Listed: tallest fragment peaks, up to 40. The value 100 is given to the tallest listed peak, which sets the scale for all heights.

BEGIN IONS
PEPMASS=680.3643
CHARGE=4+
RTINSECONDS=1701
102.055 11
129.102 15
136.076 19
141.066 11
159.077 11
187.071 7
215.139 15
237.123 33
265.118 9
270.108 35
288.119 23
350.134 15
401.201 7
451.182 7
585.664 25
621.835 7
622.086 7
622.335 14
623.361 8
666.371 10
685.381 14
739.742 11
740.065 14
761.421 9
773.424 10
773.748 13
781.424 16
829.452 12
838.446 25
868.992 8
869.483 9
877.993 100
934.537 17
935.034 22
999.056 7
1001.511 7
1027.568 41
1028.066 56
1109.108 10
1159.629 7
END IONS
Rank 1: ASEITYGELPEAQRALAEGKEKLSK
ID confidence: 90%
Formula: C118H196N32O41; Explained intensity: 82%; Backbone bonds with an ion: 8 of 24; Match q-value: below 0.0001; Order not fixed by the main ion series: A1-S2, P10-K25
Marked peaks:
877.993: y16++
585.664: y16+++
934.537: y17++
623.361: y17+++
999.056: y18++
666.371: y18+++
1027.568: y19++
685.381: y19+++
1109.108: y20++
739.742: y20+++
1159.629: y21++
773.424: y21+++
159.077: b2+
288.119: b3+
401.201: b4+
129.102: y1-H2O+
868.992: y16-H2O++
869.483: y16-NH3++
141.066: b2-H2O+
270.108: b3-H2O+
187.071: internal-GE
215.139: internal-IT
237.123: internal-TY-CO
265.118: internal-TY
350.134: internal-YGE
451.182: internal-TYGE
102.055: E immonium
136.076: Y immonium
935.034: y17++ isotope
1028.066: y19++ isotope

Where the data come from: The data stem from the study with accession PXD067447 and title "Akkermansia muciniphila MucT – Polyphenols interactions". The biological source of the sample is Akkermansia muciniphila ATCC BAA-835. Sample conditions: strain: MucT (ATCC BAA-835); material: cells; medium: basal medium; treatment: vehicle control; time: 21 h. The proteins had been digested by trypsin. Precursors were fragmented using HCD; instrument: Orbitrap Exploris 480.